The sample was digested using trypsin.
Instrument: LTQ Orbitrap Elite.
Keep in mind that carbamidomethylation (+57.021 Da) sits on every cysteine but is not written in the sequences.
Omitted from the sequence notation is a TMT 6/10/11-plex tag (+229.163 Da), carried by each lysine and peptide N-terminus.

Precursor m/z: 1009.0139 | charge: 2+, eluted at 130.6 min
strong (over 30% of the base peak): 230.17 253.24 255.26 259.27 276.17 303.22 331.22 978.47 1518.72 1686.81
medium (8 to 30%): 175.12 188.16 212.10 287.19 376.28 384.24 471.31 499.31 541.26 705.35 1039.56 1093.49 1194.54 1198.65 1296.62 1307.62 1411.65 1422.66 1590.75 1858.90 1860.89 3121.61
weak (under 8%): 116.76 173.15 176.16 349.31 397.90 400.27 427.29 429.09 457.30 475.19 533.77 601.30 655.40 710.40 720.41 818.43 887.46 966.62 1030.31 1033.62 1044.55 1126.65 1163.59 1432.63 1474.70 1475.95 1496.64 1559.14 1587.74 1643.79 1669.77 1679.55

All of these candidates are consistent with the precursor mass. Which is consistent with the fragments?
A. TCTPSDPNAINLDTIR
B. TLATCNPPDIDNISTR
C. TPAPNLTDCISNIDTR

C
How many b and y ions match? 3 for A, 6 for B and 14 for C.

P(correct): 99%
Marked peaks: 175.12 y1 | 212.10 PN internal | 230.17 tag ion | 276.17 y2 | 303.22 a1 | 331.22 b1 | 400.27 a2 | 471.31 a3 | 499.31 b3 | 541.26 PNLTD internal | 601.30 y5-NH3 | 705.35 y6 | 710.40 b5 | 818.43 y7 | 978.47 y8 | 1039.56 b8 | 1093.49 y9 | 1194.54 y10 | 1307.62 y11 | 1518.72 y13 | 1669.77 y15-NH3 | 1686.81 y15